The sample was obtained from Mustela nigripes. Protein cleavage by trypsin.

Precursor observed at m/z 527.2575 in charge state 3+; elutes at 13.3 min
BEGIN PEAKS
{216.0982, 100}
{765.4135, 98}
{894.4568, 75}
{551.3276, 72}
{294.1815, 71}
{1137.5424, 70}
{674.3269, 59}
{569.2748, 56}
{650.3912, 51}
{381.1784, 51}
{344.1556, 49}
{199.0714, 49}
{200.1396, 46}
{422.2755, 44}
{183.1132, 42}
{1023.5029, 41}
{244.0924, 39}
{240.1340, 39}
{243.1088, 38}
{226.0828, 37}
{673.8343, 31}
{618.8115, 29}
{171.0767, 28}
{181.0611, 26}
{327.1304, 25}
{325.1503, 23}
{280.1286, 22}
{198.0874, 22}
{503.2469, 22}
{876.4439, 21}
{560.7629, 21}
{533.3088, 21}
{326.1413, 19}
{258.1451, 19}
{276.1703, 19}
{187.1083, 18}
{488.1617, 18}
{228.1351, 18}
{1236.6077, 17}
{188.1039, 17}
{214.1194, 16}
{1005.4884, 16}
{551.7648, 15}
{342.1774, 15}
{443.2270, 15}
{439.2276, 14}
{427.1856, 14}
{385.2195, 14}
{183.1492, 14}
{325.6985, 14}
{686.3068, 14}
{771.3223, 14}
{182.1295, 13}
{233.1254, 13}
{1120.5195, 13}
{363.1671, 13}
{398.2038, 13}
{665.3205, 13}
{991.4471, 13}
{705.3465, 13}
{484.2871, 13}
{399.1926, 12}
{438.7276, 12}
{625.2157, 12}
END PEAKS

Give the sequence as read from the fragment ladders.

Precursor (3+) at m/z 527.2575: neutral mass 1578.751 Da.

y series (read from the C-terminus; start 19.018, water plus a proton):
y2 294.1815: +275.1637 = a gap that fits F + K (order open)
y3 422.2755: +128.0940 = K
y4 551.3276: +129.0521 = E
y5 650.3912: +99.0636 = V
y6 765.4135: +115.0223 = D
y7 894.4568: +129.0433 = E
y8 1023.5029: +129.0461 = E
y9 1137.5424: +114.0395 = N
y10 1236.6077: +99.0653 = V
Difference between MH+ and the last y ion: 343.15 = an unassigned stretch

b ions: N-terminus first, starting mass one proton (1.007):
b2 216.0982: +215.0909 = a gap that fits N + T, or Q + S (order open)
b3 344.1556: +128.0574 = Q
b4 443.2270: +99.0714 = V
b6 686.3068: +243.0798 = a gap that fits D + Q, or E + N (order open)

That gives {215.0909}QVNEEDVEK{275.1637}; these steps do not settle the rest.

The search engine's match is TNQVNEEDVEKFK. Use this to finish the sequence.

215.0909: TN, 215.091 by calculation
275.1637: FK, 275.163 by calculation
The peptide's calculated mass is 1578.753 Da.

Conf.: 0.99
Marked peaks: b2 216.0982 | y6 765.4135 | y7 894.4568 | y4 551.3276 | y2 294.1815 | y9 1137.5424 | y11-NH3²⁺ 674.3269 | y9²⁺ 569.2748 | y5 650.3912 | b3 344.1556 | b2-NH3 199.0714 | int. QV-CO 200.1396 | y3 422.2755 | y8 1023.5029 | int. NE 244.0924 | int. EK-H2O 240.1340 | int. NQ 243.1088 | int. NE-H2O 226.0828 | y11-H2O²⁺ 673.8343 | y10²⁺ 618.8115 | b3-NH3 327.1304 | b2-H2O 198.0874 | y8-H2O²⁺ 503.2469 | y7-H2O 876.4439 | y9-NH3²⁺ 560.7629 | y4-H2O 533.3088 | b3-H2O 326.1413 | int. EK 258.1451 | y2-H2O 276.1703 | int. NEED 488.1617 | int. QV 228.1351 | y10 1236.6077 | a2 188.1039 | int. VN 214.1194 | y8-H2O 1005.4884 | int. NQV 342.1774 | b4 443.2270 | y5²⁺ 325.6985 | b6 686.3068 | y9-NH3 1120.5195 | y7-H2O²⁺ 438.7276